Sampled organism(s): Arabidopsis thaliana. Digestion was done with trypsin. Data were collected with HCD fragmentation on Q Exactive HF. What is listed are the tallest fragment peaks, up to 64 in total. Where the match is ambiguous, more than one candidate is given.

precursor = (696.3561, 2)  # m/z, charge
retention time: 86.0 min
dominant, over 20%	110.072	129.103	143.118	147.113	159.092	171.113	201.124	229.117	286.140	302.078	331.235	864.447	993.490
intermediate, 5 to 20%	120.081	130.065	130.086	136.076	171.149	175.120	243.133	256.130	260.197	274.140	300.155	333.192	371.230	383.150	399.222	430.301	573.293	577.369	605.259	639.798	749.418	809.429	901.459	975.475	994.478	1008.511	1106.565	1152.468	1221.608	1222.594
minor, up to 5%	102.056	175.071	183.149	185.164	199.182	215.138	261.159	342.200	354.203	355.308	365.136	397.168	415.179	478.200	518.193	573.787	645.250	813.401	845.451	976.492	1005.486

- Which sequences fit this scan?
  #1 GLDLEN(deam)GDFVAIK: 0.99

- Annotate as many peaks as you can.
  147.113 is y1, 260.197 is y2, 331.235 is y3, 430.301 is y4, 577.369 is y5, 749.418 is y7, 864.447 is y8, 993.490 is y9, 1106.565 is y10, 1221.608 is y11, 171.113 is b2, 286.140 is b3, 399.222 is b4, 129.103 is y1-H2O, 130.086 is y1-NH3, 975.475 is y9-H2O, 143.118 is a2, 371.230 is a4, 201.124 is int. LD-CO, 215.138 is int. LE-CO, 229.117 is int. LD, 243.133 is int. LE, 342.200 is int. LDL, 102.056 is immonium E, 120.081 is immonium F

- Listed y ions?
  y1, y2, y3, y4, y5, y7, y8, y9, y10 and y11.

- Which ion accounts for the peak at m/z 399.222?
  The m/z 399.222 peak is b4, meaning the first 4 residues (GLDL), charge 1+.

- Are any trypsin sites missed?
  Missed sites: 0.